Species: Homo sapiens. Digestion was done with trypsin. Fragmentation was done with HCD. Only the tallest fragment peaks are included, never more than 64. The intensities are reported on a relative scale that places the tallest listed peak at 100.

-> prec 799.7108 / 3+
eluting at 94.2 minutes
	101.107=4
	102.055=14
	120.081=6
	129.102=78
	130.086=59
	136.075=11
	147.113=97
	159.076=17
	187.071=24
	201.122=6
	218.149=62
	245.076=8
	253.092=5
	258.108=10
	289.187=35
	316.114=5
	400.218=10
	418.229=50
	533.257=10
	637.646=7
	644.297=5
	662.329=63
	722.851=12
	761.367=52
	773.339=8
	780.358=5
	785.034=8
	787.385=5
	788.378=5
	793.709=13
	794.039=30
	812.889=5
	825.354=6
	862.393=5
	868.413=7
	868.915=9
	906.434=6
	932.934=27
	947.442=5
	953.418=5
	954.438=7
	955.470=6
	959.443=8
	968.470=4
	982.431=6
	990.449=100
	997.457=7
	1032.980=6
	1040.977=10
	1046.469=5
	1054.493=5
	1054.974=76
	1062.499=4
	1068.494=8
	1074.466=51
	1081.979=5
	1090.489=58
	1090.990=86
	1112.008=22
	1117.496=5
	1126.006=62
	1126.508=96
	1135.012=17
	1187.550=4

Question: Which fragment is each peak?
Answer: immonium K at 101.107, immonium E at 102.055, y1-H2O at 129.102, y1-NH3 at 130.086, immonium Y at 136.075, y1 at 147.113, a2 at 159.076, b2 at 187.071, y2-NH3 at 201.122, y2 at 218.149, internal ED at 245.076, b3 at 258.108, y3 at 289.187, internal DEA at 316.114, y4-H2O at 400.218, y4 at 418.229, y5 at 533.257, b6 at 644.297, y11^2 at 662.329, b13^2 at 722.851, y20^3 at 761.367, b7 at 773.339, precursor-H2O^3 at 793.709, precursor-NH3^3 at 794.039, y14^2 at 812.889, y7 at 825.354, b15^2 at 868.413, b15^2 M+1 at 868.915, b16^2 at 932.934, y8 at 953.418, y16^2 at 955.470, b9 at 959.443, b17^2 at 990.449, a10 at 1046.469, b18^2 at 1054.974, b10 at 1074.466, b19-NH3^2 at 1081.979, b19^2 at 1090.489, b19^2 M+1 at 1090.990, b20-NH3^2 at 1117.496, b20^2 at 1126.006, b20^2 M+1 at 1126.508, b11 at 1187.550

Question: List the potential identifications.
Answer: {"DAATEREVSDLTRQYEDEAAK": "99%"}